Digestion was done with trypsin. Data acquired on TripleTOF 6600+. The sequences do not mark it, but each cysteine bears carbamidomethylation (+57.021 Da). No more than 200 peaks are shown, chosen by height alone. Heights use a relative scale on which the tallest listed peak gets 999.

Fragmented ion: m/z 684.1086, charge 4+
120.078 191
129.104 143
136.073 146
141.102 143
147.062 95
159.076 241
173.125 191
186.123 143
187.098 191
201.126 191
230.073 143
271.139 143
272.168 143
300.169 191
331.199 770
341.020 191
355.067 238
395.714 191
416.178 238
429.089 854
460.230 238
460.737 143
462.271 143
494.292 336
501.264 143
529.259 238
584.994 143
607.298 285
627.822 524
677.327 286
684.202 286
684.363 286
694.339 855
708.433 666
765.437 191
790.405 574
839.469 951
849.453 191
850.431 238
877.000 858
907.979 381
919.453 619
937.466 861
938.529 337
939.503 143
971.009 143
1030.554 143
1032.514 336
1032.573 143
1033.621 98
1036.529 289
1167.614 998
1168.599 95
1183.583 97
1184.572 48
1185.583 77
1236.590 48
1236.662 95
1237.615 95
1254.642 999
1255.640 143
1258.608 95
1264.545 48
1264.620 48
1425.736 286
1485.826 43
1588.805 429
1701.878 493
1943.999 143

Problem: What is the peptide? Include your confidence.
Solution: VGKYDNIEILYNKFVSGVSFEPSK (prob. 0.99)

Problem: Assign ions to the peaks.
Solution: 937.466 = y9 | 694.339 = y6 | 331.199 = y3 | 919.453 = b8 | 790.405 = b7 | 1701.878 = y15 | 1588.805 = y14 | 907.979 = y16++ | 1036.529 = y10 | 677.327 = b6 | 1425.736 = y13 | 607.298 = y5 | 460.230 = b8++ | 850.431 = y8 | 395.714 = b7++ | 849.453 = b14++ | 136.073 = Y immonium | 129.104 = a2 | 462.271 = int. KFVS | 971.009 = b17++ | 1943.999 = y17 | 1183.583 = y11

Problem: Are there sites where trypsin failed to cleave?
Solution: 2 skipped, after K3 and K13.

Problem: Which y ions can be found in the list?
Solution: y3, y5, y6, y8, y9, y10, y11, y13, y14, y15, y16 and y17.